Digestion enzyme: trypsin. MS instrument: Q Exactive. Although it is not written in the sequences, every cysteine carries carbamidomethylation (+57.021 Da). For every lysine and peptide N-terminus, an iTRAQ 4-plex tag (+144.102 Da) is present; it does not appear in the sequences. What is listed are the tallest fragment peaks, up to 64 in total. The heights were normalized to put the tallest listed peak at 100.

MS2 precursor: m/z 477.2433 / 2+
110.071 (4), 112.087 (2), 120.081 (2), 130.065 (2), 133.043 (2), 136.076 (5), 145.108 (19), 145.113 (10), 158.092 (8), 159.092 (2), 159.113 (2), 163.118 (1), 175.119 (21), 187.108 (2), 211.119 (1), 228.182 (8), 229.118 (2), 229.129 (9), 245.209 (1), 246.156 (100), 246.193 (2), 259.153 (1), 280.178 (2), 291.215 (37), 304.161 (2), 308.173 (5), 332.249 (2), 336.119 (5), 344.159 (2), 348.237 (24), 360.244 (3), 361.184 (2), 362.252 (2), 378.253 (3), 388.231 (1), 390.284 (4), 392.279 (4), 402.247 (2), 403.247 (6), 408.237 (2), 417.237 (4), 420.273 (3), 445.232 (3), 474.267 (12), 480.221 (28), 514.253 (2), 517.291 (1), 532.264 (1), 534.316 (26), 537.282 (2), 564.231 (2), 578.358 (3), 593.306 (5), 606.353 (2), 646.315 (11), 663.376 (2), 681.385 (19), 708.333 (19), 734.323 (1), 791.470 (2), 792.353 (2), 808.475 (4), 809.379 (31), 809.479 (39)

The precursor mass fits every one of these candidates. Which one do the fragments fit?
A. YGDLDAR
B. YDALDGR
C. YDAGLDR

(A)
Matching b and y ions: 9 for A, 3 for B and 3 for C.

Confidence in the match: very strong
Marked peaks:
175.119 → y1 +R
246.156 → y2 +A
361.184 → y3 +D
474.267 → y4 +L
646.315 → y6 +GD
308.173 → b1 +Y
480.221 → b3 +GD
593.306 → b4 +L
708.333 → b5 +D
158.092 → y1-NH3
229.129 → y2-NH3
344.159 → y3-NH3
280.178 → a1
229.118 → int(DL)
112.087 → imm R-NH3
136.076 → imm Y
145.108 → whole tag